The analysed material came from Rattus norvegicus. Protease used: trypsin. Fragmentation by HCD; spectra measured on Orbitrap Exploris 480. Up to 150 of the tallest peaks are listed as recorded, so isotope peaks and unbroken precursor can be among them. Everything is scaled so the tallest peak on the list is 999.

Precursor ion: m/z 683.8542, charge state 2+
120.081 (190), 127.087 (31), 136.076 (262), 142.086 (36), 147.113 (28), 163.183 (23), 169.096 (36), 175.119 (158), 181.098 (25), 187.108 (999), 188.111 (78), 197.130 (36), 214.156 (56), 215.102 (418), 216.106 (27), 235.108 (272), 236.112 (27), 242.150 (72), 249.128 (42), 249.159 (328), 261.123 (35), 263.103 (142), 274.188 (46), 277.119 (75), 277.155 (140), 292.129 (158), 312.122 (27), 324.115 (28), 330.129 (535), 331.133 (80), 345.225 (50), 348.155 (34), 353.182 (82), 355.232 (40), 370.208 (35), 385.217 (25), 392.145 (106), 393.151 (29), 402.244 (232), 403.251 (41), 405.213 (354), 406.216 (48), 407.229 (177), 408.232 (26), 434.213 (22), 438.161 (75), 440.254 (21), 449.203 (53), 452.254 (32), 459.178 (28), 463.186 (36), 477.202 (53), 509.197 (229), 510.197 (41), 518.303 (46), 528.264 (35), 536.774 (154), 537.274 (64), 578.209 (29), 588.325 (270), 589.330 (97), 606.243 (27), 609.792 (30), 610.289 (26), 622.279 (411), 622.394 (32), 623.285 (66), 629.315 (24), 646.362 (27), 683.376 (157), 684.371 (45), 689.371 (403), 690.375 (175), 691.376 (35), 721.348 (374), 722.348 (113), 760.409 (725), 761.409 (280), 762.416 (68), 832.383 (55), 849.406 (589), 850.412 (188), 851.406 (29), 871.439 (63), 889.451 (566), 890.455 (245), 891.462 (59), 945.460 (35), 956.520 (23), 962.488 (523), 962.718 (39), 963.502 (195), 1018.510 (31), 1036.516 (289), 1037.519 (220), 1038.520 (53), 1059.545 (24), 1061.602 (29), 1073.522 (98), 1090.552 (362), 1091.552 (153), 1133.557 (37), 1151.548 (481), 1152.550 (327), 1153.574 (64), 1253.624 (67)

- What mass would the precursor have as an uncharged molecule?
  Computed: 1365.694 Da. Method: (m/z − 1.00728) × 2.

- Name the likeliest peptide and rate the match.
  IYQLQVLANC[+45.9877]R (near certain)

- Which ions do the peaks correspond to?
  849.406 (y(7)), 962.488 (y(8)), 622.279 (y(5)), 721.348 (y(6)), 1090.552 (y(9)), 405.213 (b(3)), 249.159 (a(2)), 136.076 (Y immonium), 509.197 (y(4)), 850.412 (y(7) iso1), 175.119 (y(1)), 1091.552 (y(9) iso1), 277.155 (b(2)), 722.348 (y(6) iso1), 1073.522 (y(9)-NH3), 438.161 (y(3)), 1253.624 (y(10)), 623.285 (y(5) iso1), 832.383 (y(7)-NH3), 406.216 (b(3) iso1), 518.303 (b(4)), 510.197 (y(4) iso1), 370.208 (int. QLQ), 945.460 (y(8)-NH3), 324.115 (y(2)), 646.362 (b(5))

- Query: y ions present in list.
  y1, y2, y3, y4, y5, y6, y7, y8, y9 and y10.

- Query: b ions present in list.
  b2, b3, b4 and b5.

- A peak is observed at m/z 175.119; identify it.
  m/z 175.119: y(1), the last residue (R), charge 1+.